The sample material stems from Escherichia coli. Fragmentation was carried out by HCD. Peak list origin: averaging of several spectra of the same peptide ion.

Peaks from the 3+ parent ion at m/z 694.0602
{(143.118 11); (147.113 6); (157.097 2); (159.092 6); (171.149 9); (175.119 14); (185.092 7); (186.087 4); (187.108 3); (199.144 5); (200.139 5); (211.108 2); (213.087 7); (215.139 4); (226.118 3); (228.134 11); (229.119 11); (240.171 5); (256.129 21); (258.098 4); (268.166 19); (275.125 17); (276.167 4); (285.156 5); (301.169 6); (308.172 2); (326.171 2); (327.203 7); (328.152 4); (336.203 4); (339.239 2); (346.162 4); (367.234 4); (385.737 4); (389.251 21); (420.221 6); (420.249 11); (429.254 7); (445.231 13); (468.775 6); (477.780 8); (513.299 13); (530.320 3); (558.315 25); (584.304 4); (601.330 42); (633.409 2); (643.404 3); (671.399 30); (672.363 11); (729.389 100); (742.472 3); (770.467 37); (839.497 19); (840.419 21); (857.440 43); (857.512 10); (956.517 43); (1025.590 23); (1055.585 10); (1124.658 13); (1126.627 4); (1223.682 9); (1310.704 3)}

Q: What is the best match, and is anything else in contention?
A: HHAVILVSPAVVQGAPDITR [very strong, 99%]

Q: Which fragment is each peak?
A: [(729.389, "y7"), (857.440, "y8"), (956.517, "y9"), (601.330, "y5"), (770.467, "b7"), (671.399, "b6"), (558.315, "b5"), (1025.590, "b10"), (256.129, "int SPA"), (840.419, "y8-NH3"), (389.251, "y3"), (268.166, "int PAV"), (275.125, "b2"), (175.119, "y1"), (1124.658, "b11"), (445.231, "b4"), (513.299, "b10²⁺"), (420.249, "b8-H2O²⁺"), (672.363, "y6"), (228.134, "int VQ"), (229.119, "int DI"), (1055.585, "y10"), (171.149, "int VV-CO"), (477.780, "b9²⁺"), (185.092, "int SP"), (327.203, "int VVQ"), (213.087, "int PD"), (429.254, "b8²⁺"), (420.221, "y8-H2O²⁺"), (468.775, "b9-H2O²⁺"), (301.169, "y5²⁺"), (199.144, "int VV"), (200.139, "int VQ-CO"), (285.156, "int VQG"), (385.737, "b7²⁺"), (346.162, "b3"), (276.167, "y2"), (336.203, "b6²⁺"), (1126.627, "y11"), (328.152, "b3-H2O"), (367.234, "int PAVV"), (215.139, "int IT"), (584.304, "y5-NH3"), (186.087, "int QG"), (226.118, "int GAP"), (643.404, "a6"), (530.320, "a5"), (742.472, "a7"), (187.108, "int VS"), (1310.704, "y13"), (157.097, "int SP-CO"), (326.171, "int PDI"), (308.172, "int HAV")]

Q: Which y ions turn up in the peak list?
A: y1, y2, y3, y5, y6, y7, y8, y9, y10, y11 and y13.

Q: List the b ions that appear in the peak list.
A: b2, b3, b4, b5, b6, b7, b8, b9, b10 and b11.